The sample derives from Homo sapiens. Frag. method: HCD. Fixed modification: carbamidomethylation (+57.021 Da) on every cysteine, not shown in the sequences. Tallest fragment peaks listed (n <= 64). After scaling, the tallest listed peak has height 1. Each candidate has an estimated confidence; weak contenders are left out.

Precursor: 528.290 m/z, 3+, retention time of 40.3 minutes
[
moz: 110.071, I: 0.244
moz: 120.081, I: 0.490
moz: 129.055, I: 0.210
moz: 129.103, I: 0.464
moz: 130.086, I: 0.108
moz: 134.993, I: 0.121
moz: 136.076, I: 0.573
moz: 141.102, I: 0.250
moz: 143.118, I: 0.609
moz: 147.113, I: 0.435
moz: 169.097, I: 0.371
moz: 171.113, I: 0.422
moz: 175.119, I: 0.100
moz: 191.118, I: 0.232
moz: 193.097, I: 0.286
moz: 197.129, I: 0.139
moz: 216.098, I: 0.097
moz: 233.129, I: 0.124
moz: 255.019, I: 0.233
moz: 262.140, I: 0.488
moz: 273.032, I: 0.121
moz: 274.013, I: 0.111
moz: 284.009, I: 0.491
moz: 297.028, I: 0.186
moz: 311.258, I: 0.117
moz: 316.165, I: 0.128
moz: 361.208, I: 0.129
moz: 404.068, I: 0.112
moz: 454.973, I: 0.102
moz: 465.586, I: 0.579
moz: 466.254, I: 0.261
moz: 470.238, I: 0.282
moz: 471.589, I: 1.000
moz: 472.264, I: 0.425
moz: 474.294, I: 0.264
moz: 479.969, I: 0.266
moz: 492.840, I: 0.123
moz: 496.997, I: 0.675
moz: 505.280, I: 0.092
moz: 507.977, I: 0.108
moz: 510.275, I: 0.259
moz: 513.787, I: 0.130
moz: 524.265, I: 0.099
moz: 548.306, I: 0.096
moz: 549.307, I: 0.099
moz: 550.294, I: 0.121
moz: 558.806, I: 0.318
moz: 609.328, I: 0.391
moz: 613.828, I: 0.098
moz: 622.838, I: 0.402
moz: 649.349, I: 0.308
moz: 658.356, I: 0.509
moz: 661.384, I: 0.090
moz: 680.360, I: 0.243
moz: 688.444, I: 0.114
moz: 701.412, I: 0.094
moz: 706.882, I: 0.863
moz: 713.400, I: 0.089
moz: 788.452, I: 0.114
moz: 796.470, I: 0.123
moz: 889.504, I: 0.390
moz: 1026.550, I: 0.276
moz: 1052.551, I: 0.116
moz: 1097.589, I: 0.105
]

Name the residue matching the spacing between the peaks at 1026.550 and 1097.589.
Subtraction gives 71.039, which matches the residue mass of alanine (A) (71.037).

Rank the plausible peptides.
VAPAFAHTSQVLVDK
Conf.: 99%

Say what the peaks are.
H immonium 110.071 | F immonium 120.081 | y1-H2O 129.103 | y1-NH3 130.086 | a2 143.118 | y1 147.113 | b2 171.113 | y2 262.140 | int. PAF 316.165 | y3 361.208 | y13+++ 471.589 | y4 474.294 | y9++ 513.787 | int. PAFAH 524.265 | y10++ 549.307 | y11-H2O++ 613.828 | y11++ 622.838 | y12-H2O++ 649.349 | y12++ 658.356 | y6 701.412 | y13++ 706.882 | y7 788.452 | y8 889.504 | y9 1026.550 | y10 1097.589